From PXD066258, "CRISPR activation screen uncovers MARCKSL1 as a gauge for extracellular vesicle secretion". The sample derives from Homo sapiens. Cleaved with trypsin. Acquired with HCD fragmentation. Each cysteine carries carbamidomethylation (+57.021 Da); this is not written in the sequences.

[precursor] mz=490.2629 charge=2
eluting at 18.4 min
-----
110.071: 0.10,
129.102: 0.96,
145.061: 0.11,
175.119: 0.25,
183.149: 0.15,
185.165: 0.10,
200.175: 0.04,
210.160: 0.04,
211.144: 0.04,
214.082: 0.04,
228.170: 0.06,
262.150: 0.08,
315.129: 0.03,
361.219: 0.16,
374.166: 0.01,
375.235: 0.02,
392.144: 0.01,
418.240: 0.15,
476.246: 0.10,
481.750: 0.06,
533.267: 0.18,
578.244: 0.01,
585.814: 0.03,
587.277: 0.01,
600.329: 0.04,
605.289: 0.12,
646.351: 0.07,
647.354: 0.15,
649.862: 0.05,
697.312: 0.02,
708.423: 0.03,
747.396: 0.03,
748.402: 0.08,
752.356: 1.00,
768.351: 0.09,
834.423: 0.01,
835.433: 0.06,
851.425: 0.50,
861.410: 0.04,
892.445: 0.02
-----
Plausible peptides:
#1 KVFEDSVR (prob. 99%)
PTMs: none | Elemental formula: C43H70N12O14 | Matched intensity: 47% | Bond coverage: 6 of 7 | Protein's organism: Homo sapiens | Order not shown by the fragments: S6-V7
Assignments:
175.119 y1
361.219 y3
476.246 y4
605.289 y5
752.356 y6
851.425 y7
228.170 b2
375.235 b3
587.277 y5-H2O
210.160 b2-H2O
211.144 b2-NH3
200.175 a2
481.750 precursor-NH3^2
392.144 int(FED)